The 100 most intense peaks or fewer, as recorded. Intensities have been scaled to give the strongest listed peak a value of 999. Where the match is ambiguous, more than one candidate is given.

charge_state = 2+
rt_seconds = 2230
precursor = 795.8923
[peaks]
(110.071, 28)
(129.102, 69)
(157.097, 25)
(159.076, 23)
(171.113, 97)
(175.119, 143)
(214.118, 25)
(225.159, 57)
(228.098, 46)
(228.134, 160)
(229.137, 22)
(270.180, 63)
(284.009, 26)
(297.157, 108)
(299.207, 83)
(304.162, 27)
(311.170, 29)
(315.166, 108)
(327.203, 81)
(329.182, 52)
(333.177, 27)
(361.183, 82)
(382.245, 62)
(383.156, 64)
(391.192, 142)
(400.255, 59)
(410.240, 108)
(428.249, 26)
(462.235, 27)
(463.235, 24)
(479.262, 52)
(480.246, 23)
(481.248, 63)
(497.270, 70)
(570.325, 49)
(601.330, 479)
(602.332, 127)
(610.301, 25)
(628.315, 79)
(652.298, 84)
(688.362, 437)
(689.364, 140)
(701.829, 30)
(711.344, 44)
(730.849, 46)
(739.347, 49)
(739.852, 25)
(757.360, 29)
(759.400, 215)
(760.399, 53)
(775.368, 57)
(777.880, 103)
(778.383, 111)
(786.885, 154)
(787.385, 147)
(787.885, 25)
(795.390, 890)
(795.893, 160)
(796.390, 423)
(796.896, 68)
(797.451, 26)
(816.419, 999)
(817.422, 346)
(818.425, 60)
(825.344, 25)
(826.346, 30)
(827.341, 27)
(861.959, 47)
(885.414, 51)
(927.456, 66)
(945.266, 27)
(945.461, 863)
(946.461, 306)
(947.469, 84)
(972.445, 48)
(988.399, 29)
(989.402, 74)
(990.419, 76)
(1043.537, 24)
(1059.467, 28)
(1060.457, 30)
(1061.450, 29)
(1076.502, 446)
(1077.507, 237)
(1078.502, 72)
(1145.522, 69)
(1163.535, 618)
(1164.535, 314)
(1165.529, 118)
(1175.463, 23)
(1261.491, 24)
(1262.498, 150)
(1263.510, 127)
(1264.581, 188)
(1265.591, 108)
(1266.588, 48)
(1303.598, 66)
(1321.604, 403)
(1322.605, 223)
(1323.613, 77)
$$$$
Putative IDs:
  LGVGTSMEGASPLSER, probability 99%
Mods: none
Elemental formula: C65H111N19O25S
Theoretical neutral mass: 1589.7719 Da
Mass error: -1.2 ppm
Bond coverage: 14 of 15
Measured neutral mass: 1589.770 Da
Labelled peaks:
| m/z | ion |
|---|---|
| 175.119 | y1+ +R |
| 304.162 | y2+ +E |
| 391.192 | y3+ +S |
| 601.330 | y5+ +PL |
| 688.362 | y6+ +S |
| 759.400 | y7+ +A |
| 816.419 | y8+ +G |
| 945.461 | y9+ +E |
| 1076.502 | y10+ +M |
| 1163.535 | y11+ +S |
| 1264.581 | y12+ +T |
| 1321.604 | y13+ +G |
| 739.347 | y15++ +GV |
| 171.113 | b2+ +LG |
| 270.180 | b3+ +V |
| 327.203 | b4+ +G |
| 428.249 | b5+ +T |
| 775.368 | b8+ +SME |
| 927.456 | y9-H2O+ |
| 1059.467 | y10-NH3+ |
| 1145.522 | y11-H2O+ |
| 1303.598 | y13-H2O+ |
| 652.298 | y13-H2O++ |
| 701.829 | y14-H2O++ |
| 410.240 | b5-H2O+ |
| 497.270 | b6-H2O+ |
| 628.315 | b7-H2O+ |
| 757.360 | b8-H2O+ |
| 885.414 | b10-H2O+ |
| 972.445 | b11-H2O+ |
| 299.207 | a4+ |
| 400.255 | a5+ |
| 786.885 | p-H2O++ |
| 795.893 | p++ |
| 129.102 | internal GV-CO |
| 157.097 | internal GV |
| 159.076 | internal GT |
| 214.118 | internal GVG |
| 315.166 | internal GVGT |
| 602.332 | y5+ isotope |
| 689.364 | y6+ isotope |
| 739.852 | y15++ isotope |
| 760.399 | y7+ isotope |
| 787.385 | p-H2O++ isotope |
| 787.885 | p-H2O++ 2nd isotope |
| 817.422 | y8+ isotope |
| 818.425 | y8+ 2nd isotope |
| 946.461 | y9+ isotope |
| 947.469 | y9+ 2nd isotope |
| 1077.507 | y10+ isotope |
| 1078.502 | y10+ 2nd isotope |
| 1164.535 | y11+ isotope |
| 1165.529 | y11+ 2nd isotope |
| 1265.591 | y12+ isotope |
| 1266.588 | y12+ 2nd isotope |
| 1322.605 | y13+ isotope |
| 1323.613 | y13+ 2nd isotope |

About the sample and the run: Species sampled: Homo sapiens. Fragmentation technique: HCD.